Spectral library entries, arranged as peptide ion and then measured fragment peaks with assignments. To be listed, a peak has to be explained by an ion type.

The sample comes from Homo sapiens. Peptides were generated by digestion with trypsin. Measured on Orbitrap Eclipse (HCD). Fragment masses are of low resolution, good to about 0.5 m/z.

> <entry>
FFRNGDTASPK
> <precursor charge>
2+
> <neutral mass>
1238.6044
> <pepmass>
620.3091
   Ion m/z         RA        Ion
     996.5       1.00         b9
     244.2       0.97         y2
     611.3       0.79 precursor-H2O^2+
     737.4       0.70         b6
     997.4       0.61 b9 isotope
     909.4       0.39         b8
     503.3       0.37         y5
     978.4       0.35     b9-H2O
     738.3       0.27 b6 isotope
     331.2       0.27         y3
     979.5       0.25 b9-H2O isotope
     147.1       0.24         y1
     129.1       0.21     y1-H2O
     226.1       0.18     y2-H2O
     838.3       0.15         b7
     605.2       0.13     b5-NH3
     910.4       0.13 b8 isotope
Confidence: very strong, 99%